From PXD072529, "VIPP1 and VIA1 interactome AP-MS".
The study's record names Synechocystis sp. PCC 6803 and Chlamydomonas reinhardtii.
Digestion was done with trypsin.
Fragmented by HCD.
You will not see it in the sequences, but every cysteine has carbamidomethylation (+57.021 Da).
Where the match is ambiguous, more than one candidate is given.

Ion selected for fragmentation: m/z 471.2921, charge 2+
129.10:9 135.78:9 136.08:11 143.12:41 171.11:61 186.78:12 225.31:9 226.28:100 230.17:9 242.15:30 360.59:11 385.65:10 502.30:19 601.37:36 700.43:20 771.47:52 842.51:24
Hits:
1. VAAVVVQGAK (prob. 0.99)
Modifications: none
Molecular formula: C42H76N12O12
Calculated monoisotopic mass: 940.5706 Da
Precursor error: -1.0 ppm
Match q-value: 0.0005
Protein's organism: Chlamydomonas reinhardtii
Precursor neutral mass: 940.570 Da
Residues whose order the peaks leave open: V6-K10
Annotated peaks:
129.10	y1-18
143.12	a2
171.11	b2
242.15	b3
502.30	y5
601.37	y6
700.43	y7
771.47	y8
842.51	y9